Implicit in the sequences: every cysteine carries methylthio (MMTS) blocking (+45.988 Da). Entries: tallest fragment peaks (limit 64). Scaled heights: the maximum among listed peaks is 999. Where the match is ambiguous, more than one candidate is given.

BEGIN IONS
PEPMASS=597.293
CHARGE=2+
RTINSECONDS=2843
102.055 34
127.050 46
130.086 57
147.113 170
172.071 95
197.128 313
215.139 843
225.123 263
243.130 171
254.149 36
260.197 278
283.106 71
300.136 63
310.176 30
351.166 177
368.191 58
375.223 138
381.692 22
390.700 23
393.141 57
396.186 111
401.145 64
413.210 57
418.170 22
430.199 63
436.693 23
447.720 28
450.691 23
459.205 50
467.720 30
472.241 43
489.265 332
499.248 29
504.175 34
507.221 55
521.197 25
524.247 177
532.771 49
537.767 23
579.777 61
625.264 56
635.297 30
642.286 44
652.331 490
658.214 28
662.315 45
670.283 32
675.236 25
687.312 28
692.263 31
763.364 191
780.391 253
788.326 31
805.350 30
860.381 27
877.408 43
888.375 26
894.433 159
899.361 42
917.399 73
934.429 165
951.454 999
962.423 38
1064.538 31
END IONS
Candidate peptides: {"ELGNQYNDLK": "99%"}
Mods: none
Elemental formula: C51H80N14O19
Cleavages seen: 9 of 9
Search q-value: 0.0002
Peak assignments: y1 +K = 147.113, y2 +L = 260.197, y3 +D = 375.223, y4 +N = 489.265, y5 +Y = 652.331, y6 +Q = 780.391, y6++ = 390.700, y7 +N = 894.433, y7++ = 447.720, y8 +G = 951.454, y9 +L = 1064.538, y9++ = 532.771, y1-NH3 = 130.086, y4-NH3 = 472.241, y5-NH3 = 635.297, y6-NH3 = 763.364, y6-H2O++ = 381.692, y7-NH3 = 877.408, y8-NH3 = 934.429, y8-NH3++ = 467.720, b2-H2O = 225.123, b4-H2O = 396.186, b5-H2O = 524.247, b6-H2O = 687.312, a1 = 102.055, a2 = 215.139, int. GN = 172.071, int. YND = 393.141, int. QYND = 521.197

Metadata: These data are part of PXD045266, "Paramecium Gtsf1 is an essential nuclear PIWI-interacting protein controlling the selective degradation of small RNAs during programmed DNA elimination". Derived from Paramecium triaurelia. Sample conditions: strain: 51; material: whole cells; time: about 1.5 h before onset of autogamy; extract: anti-FLAG immunoprecipitation. Protein digestion was performed with trypsin. Instrument: LTQ Orbitrap Elite.